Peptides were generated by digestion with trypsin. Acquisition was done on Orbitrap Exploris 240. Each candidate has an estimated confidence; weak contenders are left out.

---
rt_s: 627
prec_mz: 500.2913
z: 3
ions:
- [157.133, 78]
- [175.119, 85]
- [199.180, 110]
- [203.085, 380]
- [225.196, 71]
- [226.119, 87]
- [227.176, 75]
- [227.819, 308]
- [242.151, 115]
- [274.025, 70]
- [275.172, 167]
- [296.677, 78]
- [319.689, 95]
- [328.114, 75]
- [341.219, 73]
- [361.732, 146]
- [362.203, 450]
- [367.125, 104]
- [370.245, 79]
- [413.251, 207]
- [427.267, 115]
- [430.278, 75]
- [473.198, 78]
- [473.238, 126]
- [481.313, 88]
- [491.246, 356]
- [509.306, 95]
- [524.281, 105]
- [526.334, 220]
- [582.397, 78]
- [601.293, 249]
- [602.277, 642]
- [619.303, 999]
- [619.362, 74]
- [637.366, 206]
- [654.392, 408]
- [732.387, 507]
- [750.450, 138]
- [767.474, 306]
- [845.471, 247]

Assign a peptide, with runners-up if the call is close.
ANKVLQLIQESGAK - very strong

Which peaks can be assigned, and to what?
199.180 is internal-LI-CO, 227.176 is internal-LI, 242.151 is internal-LQ, 275.172 is y3, 341.219 is internal-VLQ, 362.203 is y4, 413.251 is b4, 473.238 is y5-H2O, 491.246 is y5, 509.306 is b5-NH3, 526.334 is b5, 601.293 is y6-H2O, 602.277 is y6-NH3, 619.303 is y6, 637.366 is b6-NH3, 654.392 is b6, 732.387 is y7, 750.450 is b7-NH3, 767.474 is b7, 845.471 is y8

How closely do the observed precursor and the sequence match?
The m/z calculates to 500.2911, so the error is +0.4 ppm.

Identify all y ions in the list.
y3, y4, y5, y6, y7 and y8.

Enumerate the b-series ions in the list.
b4, b5, b6 and b7.